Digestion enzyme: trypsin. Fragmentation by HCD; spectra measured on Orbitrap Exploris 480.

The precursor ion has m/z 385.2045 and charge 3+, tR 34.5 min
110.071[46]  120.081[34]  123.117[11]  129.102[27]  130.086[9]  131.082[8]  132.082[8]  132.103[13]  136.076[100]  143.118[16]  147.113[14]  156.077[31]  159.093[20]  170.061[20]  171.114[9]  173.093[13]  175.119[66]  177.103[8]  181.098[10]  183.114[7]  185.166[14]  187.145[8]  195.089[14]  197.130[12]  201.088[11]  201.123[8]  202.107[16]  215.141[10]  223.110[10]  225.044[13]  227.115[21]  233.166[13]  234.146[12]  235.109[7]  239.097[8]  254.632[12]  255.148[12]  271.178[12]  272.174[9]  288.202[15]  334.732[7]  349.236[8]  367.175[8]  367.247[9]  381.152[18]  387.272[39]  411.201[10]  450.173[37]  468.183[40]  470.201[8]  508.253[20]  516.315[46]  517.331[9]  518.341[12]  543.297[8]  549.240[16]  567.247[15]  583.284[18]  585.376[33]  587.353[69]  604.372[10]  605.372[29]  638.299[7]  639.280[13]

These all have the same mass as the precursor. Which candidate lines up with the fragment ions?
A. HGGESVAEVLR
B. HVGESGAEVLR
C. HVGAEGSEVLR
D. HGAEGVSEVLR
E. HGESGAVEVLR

Answer: A
The b and y ions that match come to 9 for A, 7 for B, 5 for C, 6 for D and 7 for E.

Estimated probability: 0.99
Peak annotations:
  110.071 Imm-H
  175.119 y1
  195.089 b2
  271.178 y2-17
  288.202 y2
  381.152 b4
  387.272 y3
  450.173 b5-18
  468.183 b5
  516.315 y4
  549.240 b6-18
  567.247 b6
  587.353 y5